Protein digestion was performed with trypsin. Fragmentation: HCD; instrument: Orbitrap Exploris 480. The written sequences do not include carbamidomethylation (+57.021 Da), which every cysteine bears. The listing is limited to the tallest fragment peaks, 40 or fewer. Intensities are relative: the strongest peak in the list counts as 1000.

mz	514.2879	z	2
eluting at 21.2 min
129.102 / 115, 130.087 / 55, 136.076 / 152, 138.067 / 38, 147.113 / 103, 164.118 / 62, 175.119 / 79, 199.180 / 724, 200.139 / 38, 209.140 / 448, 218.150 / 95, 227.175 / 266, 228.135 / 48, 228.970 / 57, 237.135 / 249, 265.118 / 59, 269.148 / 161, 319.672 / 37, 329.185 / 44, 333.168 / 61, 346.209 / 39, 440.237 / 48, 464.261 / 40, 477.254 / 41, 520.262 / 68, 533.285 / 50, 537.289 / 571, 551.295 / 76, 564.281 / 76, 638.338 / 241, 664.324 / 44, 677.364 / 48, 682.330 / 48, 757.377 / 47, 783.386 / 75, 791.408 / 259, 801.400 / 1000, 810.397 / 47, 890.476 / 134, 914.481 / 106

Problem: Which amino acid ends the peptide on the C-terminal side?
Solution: R = arginine.

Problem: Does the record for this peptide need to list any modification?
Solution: Negative.

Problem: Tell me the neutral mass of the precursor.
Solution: Applying (m/z − 1.00728) × 2 yields 1026.561 Da.

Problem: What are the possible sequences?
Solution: IIYTPGHAR
Posterior probability: 99%

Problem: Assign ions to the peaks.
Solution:
y1	175.119
y4	440.237
y5	537.289
y5^2+	269.148
y6	638.338
y6^2+	319.672
y7	801.400
y8	914.481
b2	227.175
y5-17	520.262
y7-18	783.386
a2	199.180
int YT	265.118
Y immonium	136.076

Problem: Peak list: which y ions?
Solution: y1, y4, y5, y6, y7 and y8.